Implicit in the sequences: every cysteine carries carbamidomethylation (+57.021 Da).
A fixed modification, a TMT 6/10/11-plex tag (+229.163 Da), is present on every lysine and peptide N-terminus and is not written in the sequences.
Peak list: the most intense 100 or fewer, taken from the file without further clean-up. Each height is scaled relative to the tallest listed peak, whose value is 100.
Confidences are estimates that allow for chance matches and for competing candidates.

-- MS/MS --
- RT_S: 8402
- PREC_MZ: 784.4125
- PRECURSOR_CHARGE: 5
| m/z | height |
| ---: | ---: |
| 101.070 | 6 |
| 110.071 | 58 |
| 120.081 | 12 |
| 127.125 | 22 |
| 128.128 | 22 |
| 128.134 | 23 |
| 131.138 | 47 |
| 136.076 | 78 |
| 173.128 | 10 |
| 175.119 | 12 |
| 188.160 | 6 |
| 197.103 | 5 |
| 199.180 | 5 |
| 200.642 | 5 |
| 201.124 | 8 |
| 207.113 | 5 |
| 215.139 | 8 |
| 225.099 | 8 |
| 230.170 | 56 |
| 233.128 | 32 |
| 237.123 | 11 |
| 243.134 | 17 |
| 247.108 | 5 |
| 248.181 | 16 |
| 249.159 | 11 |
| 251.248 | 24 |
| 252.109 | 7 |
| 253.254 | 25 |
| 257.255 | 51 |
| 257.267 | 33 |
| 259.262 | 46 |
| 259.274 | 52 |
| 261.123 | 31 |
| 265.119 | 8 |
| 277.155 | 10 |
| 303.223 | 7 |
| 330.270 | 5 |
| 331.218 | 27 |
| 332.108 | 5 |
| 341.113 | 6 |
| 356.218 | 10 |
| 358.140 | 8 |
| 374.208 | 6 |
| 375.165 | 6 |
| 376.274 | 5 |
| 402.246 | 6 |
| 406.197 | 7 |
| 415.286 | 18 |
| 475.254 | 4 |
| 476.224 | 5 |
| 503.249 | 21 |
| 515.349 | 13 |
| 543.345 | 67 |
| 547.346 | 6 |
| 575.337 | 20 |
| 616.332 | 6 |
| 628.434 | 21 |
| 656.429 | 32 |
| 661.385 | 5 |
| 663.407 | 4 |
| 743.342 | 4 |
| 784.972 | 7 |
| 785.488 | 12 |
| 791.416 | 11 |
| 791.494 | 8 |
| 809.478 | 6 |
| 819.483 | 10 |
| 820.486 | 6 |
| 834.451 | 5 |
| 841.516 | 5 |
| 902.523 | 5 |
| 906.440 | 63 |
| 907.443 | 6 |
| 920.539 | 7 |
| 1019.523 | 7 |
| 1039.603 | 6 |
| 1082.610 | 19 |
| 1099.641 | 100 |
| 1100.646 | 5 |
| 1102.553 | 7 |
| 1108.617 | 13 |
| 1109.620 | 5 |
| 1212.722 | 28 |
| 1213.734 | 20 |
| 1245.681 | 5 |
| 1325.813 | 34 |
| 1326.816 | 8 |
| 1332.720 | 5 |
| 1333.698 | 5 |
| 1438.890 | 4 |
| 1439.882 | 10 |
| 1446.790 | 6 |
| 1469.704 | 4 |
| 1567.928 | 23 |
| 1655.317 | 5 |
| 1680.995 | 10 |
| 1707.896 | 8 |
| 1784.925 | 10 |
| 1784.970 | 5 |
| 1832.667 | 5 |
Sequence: TPFTDDITVSFSHQGVLHNFISHGEIGYKGR 0.90
Theoretical neutral mass: 3917.0266 Da; Intensity explained: 33%; Cleavages seen: 10 of 30; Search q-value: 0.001; Source protein: VWFD domain-containing protein (MGAL_10B092382A, A0A8B6HNF8)
Assignments: 101.070 = Imm-Q, 110.071 = Imm-H, 120.081 = Imm-F, 127.125 = reporter, 128.128 = reporter, 128.134 = reporter, 131.138 = reporter, 136.076 = Imm-Y, 175.119 = y1, 230.170 = intact tag, 303.223 = a1, 331.218 = b1, 332.108 = int TDD, 547.346 = a3, 575.337 = b3, 791.416 = b5, 809.478 = y5, 906.440 = b6, 907.443 = b6+i, 1019.523 = b7, 1102.553 = b8-H2O, 1108.617 = y8, 1109.620 = y8+i, 1245.681 = y9, 1332.720 = y10

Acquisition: The biological source of the sample is Mytilus galloprovincialis. Digestion enzyme: trypsin. Spectra were acquired on LTQ Orbitrap Elite.